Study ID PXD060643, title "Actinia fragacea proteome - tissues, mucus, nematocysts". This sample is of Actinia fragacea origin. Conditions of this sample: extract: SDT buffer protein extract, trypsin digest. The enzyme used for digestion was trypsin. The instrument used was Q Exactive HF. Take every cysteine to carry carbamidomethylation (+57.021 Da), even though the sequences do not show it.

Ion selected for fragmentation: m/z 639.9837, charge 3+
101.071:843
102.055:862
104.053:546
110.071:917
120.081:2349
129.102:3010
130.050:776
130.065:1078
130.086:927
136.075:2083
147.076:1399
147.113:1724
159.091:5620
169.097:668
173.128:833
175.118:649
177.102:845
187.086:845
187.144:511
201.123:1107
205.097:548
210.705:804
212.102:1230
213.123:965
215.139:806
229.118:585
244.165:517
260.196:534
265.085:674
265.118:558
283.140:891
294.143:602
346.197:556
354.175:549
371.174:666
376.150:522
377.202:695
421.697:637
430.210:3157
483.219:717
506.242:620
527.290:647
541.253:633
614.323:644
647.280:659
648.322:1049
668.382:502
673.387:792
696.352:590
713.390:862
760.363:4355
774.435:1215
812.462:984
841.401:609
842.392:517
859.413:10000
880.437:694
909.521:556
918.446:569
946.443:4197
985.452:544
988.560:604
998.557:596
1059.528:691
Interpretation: KCVDSGLWIPNAAETEK [0.99]
Modified residues: only the fixed ones
Calculated mass: 1916.9302 Da
Matched intensity: 57%
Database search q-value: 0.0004
Protein match: Hsp90 chaperone protein kinase-targeting subunit (LOC116294142, A0A6P8HY62)
Residues the ladder does not order: K1-G6, P10-N11, T15-E16
Fragment matches: 102.055 = imm(E), 129.102 = y1-H2O, 130.086 = y1-NH3, 147.113 = y1, 159.091 = imm(W), 212.102 = internal PN, 283.140 = internal PNA, 354.175 = internal PNAA, 371.174 = b3-NH3, 377.202 = y3, 421.697 = y8-NH3++, 430.210 = y8++, 483.219 = internal PNAAE, 506.242 = y4, 647.280 = b6, 648.322 = y6, 760.363 = b7, 841.401 = y8-H2O, 842.392 = y8-NH3, 859.413 = y8, 918.446 = a8, 946.443 = b8, 1059.528 = b9